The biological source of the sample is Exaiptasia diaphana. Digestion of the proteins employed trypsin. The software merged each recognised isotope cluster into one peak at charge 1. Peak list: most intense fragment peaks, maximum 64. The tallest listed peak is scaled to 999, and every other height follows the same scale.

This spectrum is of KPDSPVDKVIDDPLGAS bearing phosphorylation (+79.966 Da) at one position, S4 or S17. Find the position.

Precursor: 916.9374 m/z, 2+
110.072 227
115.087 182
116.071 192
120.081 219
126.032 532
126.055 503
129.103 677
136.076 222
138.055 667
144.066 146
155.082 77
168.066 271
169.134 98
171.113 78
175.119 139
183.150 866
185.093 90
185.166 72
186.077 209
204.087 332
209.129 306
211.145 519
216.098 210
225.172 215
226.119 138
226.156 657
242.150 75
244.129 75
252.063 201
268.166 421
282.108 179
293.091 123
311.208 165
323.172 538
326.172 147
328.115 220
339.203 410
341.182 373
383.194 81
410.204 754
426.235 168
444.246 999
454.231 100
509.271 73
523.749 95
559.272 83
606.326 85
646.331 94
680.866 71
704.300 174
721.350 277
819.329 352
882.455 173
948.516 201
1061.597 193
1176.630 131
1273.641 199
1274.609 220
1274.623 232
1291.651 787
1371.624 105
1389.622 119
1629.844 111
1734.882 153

Ion evidence (y5 at 444.246, b7 at 819.329 and b11 at 1274.609) fits S4, not S17. Modified at S4: KPDS[Phospho]PVDKVIDDPLGAS.

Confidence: 99%
Labelled peaks: [(171.113, "LG internal"), (183.150, "PL-CO internal"), (209.129, "b2-NH3"), (211.145, "PL internal"), (216.098, "y3-H2O"), (226.156, "b2"), (242.150, "LGA internal"), (244.129, "DK internal"), (268.166, "PLG internal"), (323.172, "b3-H2O"), (326.172, "DPL internal"), (328.115, "DDP internal"), (339.203, "PLGA internal"), (341.182, "b3"), (383.194, "DPLG internal"), (410.204, "b4-H3PO4"), (426.235, "y5-H2O"), (444.246, "y5"), (523.749, "b9²⁺"), (559.272, "y6"), (606.326, "b6-H3PO4"), (646.331, "b12-H3PO4²⁺"), (704.300, "b6"), (721.350, "b7-H3PO4"), (819.329, "b7"), (948.516, "b9-H3PO4"), (1061.597, "b10-H3PO4"), (1176.630, "b11-H3PO4"), (1274.609, "b11"), (1291.651, "b12-H3PO4"), (1371.624, "b12-H2O"), (1389.622, "b12"), (1629.844, "b16-H3PO4")]